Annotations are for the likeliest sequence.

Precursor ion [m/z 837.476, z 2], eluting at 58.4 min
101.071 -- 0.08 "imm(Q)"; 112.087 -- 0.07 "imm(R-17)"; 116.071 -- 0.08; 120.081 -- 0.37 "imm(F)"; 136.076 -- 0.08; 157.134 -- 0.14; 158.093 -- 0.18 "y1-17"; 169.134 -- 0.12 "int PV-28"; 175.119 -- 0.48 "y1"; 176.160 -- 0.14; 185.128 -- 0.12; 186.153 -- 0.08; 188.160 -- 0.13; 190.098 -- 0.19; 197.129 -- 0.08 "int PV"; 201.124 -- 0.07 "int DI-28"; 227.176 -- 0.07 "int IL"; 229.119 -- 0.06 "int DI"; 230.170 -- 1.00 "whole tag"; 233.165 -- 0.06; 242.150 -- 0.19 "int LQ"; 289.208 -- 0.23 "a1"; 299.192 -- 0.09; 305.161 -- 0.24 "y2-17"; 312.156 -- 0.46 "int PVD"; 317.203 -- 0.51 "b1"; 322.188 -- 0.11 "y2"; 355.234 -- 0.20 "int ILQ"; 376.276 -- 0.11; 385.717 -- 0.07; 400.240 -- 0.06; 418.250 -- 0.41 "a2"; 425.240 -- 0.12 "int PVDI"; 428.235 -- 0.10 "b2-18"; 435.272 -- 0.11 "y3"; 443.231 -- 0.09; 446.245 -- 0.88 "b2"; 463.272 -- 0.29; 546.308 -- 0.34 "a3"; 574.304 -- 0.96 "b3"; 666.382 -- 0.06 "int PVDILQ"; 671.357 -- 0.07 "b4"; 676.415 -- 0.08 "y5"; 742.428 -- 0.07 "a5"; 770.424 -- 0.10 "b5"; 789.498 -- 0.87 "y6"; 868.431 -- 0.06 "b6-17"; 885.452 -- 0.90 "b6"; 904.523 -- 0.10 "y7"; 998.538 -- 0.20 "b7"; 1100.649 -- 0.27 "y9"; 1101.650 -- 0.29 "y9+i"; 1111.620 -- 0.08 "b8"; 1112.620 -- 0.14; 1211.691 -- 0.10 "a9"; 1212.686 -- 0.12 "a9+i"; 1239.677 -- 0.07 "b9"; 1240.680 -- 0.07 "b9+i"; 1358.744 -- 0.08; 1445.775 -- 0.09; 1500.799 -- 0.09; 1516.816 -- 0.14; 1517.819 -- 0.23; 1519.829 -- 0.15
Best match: [TMT6plex]-SEQPVDILQIFR
Probability: 99%
Formula: C73[13C]4H125N18[15N]O22; Theoretical neutral mass: 1672.9351 Da; Explained intensity: 81%; Bonds covered: 11 of 11; Source protein: Protein mono-ADP-ribosyltransferase PARP4 (Parp4, E9PYK3); Species: Mus musculus; Neutral mass: 1672.937 Da; Residues the ladder does not order: none

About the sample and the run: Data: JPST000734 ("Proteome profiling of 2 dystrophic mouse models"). Taxon: Mus musculus. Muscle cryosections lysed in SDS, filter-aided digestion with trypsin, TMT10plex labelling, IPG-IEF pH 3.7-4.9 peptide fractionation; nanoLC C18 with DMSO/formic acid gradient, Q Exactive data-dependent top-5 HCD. Conditions of this sample: strain: C57BL/6 background; material: tibialis anterior muscle; health: mixed: healthy and Duchenne muscular dystrophy models; time: 80 weeks of age; multiplexed genotypes: wild type, mdx, mdx52 (3 mice each); fraction: IEF fraction 34. Digestion of the proteins employed trypsin. The peptide ions were fragmented by HCD; the mass spectrometer was Q Exactive.